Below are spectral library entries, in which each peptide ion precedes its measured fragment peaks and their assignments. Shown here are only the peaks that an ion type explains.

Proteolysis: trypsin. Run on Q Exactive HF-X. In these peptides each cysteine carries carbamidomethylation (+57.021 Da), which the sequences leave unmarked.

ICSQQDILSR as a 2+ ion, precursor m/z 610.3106
101.072 : 47 <immonium Q>, 133.043 : 54 <immonium C(cam)>, 175.119 : 103 <y1>, 216.098 : 44 <SQ internal>, 220.075 : 24 <CS-CO internal>, 246.127 : 107 <a2>,
248.070 : 28 <CS internal>, 262.151 : 127 <y2>, 274.122 : 224 <b2>, 358.209 : 21 <y3-NH3>, 375.236 : 99 <y3>, 488.320 : 144 <y4>,
544.762 : 44 <y9-H2O++>, 545.255 : 27 <y9-NH3++>, 553.767 : 67 <y9++>, 603.345 : 176 <y5>, 714.379 : 45 <y6-NH3>, 731.406 : 223 <y6>,
732.299 : 25 <b6>, 842.437 : 58 <y7-NH3>, 859.466 : 126 <y7>, 928.484 : 21 <y8-H2O>, 929.474 : 34 <y8-NH3>, 946.496 : 999 <y8>,
1089.497 : 48 <y9-NH3>, 1106.529 : 177 <y9>
Assignment confidence: confident, 99%